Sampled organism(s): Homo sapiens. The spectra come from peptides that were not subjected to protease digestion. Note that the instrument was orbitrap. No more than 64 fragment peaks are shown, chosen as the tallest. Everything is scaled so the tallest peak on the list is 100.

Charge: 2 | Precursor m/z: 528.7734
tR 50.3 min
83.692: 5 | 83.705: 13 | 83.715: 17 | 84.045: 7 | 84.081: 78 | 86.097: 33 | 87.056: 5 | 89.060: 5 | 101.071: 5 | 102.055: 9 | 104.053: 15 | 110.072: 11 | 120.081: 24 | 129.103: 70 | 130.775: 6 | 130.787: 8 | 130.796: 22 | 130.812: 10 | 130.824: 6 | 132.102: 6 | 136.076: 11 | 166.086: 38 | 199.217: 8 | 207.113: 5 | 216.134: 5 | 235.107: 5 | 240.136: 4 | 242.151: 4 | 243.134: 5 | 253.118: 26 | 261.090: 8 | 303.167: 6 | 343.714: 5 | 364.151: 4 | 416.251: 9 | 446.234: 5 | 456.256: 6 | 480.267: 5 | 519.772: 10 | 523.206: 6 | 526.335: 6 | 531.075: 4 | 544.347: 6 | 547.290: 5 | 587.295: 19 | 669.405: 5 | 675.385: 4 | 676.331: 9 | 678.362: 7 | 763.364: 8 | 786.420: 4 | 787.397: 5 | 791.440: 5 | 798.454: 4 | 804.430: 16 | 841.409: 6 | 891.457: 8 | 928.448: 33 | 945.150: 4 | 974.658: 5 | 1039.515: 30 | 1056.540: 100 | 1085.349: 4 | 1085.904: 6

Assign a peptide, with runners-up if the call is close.
1. KSSKIMESF 0.99

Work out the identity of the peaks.
166.086,y1
253.118,y2
841.409,y7
928.448,y8
216.134,b2
303.167,b3
544.347,b5
675.385,b6
804.430,b7
891.457,b8
446.234,b8++
235.107,y2-H2O
364.151,y3-H2O
526.335,b5-H2O
786.420,b7-H2O
787.397,b7-NH3
519.772,prec-H2O++
1056.540,prec
416.251,int. SSKI
84.045,immonium E-H2O
84.081,immonium K-NH3
86.097,immonium L/I
102.055,immonium E
104.053,immonium M
120.081,immonium F

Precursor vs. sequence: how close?
Calculation gives m/z 528.7733, hence an error of +0.1 ppm.

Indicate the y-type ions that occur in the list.
y1, y2, y7 and y8.

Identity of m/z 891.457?
The peak at m/z 891.457 is b8: the first 8 residues (KSSKIMES), charge 1+.

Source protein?
Sodium/potassium-transporting ATPase subunit alpha-1 (ATP1A1, P05023), residues 153 to 161 (shared; other genes: 2).